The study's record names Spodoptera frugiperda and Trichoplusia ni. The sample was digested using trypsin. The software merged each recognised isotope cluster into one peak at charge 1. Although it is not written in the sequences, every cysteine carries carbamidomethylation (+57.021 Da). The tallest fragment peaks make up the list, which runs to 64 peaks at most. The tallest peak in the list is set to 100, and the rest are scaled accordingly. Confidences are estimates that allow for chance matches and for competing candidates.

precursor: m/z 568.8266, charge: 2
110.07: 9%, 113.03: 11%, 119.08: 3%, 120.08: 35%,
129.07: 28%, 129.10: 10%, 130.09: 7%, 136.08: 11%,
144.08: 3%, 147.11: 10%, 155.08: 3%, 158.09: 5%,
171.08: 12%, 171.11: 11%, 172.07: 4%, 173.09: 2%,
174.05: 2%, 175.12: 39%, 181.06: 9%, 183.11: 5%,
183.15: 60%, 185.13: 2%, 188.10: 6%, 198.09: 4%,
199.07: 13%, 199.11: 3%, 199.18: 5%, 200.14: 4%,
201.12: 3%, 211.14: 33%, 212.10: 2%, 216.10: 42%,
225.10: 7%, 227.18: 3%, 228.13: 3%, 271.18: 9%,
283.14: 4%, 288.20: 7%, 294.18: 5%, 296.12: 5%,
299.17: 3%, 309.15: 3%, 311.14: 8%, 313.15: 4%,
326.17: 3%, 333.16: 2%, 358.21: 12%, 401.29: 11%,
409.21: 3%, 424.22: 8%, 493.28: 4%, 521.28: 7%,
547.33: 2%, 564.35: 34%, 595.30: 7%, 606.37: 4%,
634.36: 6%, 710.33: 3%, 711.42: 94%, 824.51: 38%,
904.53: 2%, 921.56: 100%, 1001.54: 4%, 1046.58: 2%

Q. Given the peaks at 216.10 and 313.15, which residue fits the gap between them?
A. Delta = 97.05; match: proline (P) (residue mass 97.05).

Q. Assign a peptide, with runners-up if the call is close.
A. TNPLFYLIR
Certainty: 99%

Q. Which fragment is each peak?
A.
120.08	imm. F
136.08	imm. Y
158.09	y1-NH3
175.12	y1
183.15	internal PL-CO
188.10	a2
198.09	b2-H2O
199.07	b2-NH3
199.18	internal LI-CO
211.14	internal PL
212.10	internal NP
216.10	b2
227.18	internal LI
271.18	y2-NH3
283.14	internal FY-CO
288.20	y2
296.12	b3-NH3
311.14	internal FY
313.15	b3
358.21	internal PLF
401.29	y3
409.21	b4-NH3
424.22	internal LFY
521.28	internal PLFY
547.33	y4-NH3
564.35	y4
634.36	internal PLFYL
711.42	y5
824.51	y6
904.53	y7-NH3
921.56	y7